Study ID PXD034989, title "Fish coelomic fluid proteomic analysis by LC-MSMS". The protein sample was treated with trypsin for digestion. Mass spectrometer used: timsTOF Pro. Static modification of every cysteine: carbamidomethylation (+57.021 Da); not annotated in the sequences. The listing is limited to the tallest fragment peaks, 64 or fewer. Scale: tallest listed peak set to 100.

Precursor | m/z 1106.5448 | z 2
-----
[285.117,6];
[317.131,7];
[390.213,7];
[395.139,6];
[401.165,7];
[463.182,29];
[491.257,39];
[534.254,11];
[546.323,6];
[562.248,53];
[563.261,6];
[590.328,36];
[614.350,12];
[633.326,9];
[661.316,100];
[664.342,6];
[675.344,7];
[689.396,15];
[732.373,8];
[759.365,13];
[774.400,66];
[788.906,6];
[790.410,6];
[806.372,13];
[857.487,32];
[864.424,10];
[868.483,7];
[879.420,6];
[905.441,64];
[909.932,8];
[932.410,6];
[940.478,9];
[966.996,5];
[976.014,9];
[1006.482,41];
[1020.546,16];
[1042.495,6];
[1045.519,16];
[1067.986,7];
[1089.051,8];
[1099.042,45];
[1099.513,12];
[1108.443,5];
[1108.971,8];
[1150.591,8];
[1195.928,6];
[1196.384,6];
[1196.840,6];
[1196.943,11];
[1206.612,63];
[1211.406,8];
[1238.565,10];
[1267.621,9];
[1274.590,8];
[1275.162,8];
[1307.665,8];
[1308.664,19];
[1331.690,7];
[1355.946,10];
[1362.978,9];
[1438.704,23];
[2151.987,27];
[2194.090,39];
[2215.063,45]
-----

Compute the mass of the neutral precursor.
2211.075 Da, the result of (m/z minus 1.00728) times 2.

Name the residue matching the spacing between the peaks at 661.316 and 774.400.
The distance between the peaks is 113.084, which fits the residue mass of leucine or isoleucine (L/I), 113.084.

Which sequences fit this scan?
DFAEVVLMTGEYPAVVTGWK - confident, 99%

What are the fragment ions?
- y3, 390.213
- b4, 463.182
- y4, 491.257
- a5, 534.254
- b5, 562.248
- y5, 590.328
- a6, 633.326
- b6, 661.316
- y6, 689.396
- b7, 774.400
- y8, 857.487
- b8, 905.441
- y18-NH3(2+), 966.996
- b9, 1006.482
- y9, 1020.546
- y11, 1206.612
- y12, 1307.665
- y13, 1438.704

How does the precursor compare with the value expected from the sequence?
Error in ppm: -7.7 (calculated m/z 1106.5534).

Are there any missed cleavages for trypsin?
No.